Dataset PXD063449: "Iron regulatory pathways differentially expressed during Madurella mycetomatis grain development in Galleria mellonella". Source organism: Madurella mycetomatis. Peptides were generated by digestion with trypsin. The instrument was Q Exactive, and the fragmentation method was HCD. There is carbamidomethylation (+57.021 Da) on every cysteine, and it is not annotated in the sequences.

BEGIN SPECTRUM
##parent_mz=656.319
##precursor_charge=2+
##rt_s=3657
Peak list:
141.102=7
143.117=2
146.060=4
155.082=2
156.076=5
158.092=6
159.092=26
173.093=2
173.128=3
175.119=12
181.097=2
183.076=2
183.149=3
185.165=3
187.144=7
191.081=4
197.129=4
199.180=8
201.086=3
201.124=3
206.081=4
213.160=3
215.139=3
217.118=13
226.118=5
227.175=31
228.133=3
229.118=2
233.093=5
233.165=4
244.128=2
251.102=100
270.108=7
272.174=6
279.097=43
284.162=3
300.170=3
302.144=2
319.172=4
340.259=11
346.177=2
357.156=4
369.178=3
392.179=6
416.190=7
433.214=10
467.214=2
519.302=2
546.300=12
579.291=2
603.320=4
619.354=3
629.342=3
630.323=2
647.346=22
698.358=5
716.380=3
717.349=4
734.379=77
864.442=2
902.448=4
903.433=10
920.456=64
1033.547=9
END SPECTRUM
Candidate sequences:
- DYLWSTLNSGR [99%]
Modified residues: none | Chemical formula: C58H86N16O19 | Explained intensity: 72% | Cleavages seen: 8 of 10 | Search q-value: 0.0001 | Precursor neutral mass: 1310.623 Da | Residues the ladder does not order: D1-Y2, S9-G10
Assignments:
175.119  y1
319.172  y3
433.214  y4
546.300  y5
647.346  y6
734.379  y7
920.456  y8
1033.547  y9
279.097  b2
392.179  b3
158.092  y1-NH3
302.144  y3-NH3
416.190  y4-NH3
629.342  y6-H2O
630.323  y6-NH3
717.349  y7-NH3
902.448  y8-H2O
903.433  y8-NH3
251.102  a2
187.144  int TL-CO
197.129  int TL-H2O
215.139  int TL
228.133  int LN
272.174  int LW-CO
300.170  int LW
159.092  imm. W